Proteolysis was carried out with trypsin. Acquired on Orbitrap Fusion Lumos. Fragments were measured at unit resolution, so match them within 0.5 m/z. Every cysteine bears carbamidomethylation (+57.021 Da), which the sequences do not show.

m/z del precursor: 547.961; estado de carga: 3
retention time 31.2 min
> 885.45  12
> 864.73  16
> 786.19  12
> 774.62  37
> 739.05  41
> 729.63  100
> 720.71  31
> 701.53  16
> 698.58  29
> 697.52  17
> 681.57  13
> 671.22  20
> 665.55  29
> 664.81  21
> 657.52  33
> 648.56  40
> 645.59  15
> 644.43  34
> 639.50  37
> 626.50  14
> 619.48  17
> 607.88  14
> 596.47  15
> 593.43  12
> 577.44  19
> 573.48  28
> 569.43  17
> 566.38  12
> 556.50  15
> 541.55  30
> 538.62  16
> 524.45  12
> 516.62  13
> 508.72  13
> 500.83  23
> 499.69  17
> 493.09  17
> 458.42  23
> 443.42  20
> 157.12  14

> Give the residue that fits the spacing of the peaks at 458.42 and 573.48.
The gap amounts to 115.06; the matching residue is aspartate (D) at residue mass 115.03.

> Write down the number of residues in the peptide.
Its length is 14 residues.

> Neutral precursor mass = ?
The neutral mass is 1640.861 Da, from (m/z − 1.00728) × 3.

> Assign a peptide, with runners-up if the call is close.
{"AIEHRDYLADIGLR": 0.99}

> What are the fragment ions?
157.12  y(1)-H2O or a(2)
443.42  b(7)++
458.42  y(4)
573.48  y(5)
596.47  y(10)++
626.50  y(6)-H2O
644.43  y(6)
645.59  y(6) iso1
664.81  y(11)++
729.63  y(12)++
786.19  y(13)++
885.45  b(7)

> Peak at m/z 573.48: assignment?
m/z 573.48 is identified as y(5), representing the last 5 residues (DIGLR), charge 1+.

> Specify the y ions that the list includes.
y4, y5, y6, y10, y11, y12 and y13.